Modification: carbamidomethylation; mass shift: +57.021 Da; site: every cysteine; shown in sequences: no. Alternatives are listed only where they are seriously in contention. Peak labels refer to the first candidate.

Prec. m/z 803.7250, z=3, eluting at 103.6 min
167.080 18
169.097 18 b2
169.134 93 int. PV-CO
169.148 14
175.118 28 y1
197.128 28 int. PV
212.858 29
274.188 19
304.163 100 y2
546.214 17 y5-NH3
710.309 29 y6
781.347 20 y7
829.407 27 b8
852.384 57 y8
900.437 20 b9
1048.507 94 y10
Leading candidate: APEGFDVLASTTATPVAAFGSDER, 0.90
PTMs: none | Formula: C105H161N27O38 | Theoretical neutral mass: 2408.1496 Da | Error: +1.5 ppm | Intensity explained: 87% | Bond coverage: 9 of 23 | Precursor neutral mass: 2408.153 Da

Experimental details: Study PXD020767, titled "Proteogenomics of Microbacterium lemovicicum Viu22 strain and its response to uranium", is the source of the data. The sample is from Microbacterium sp. LEw-1055. The peptides come from proteins digested with trypsin. The data come from Q Exactive HF.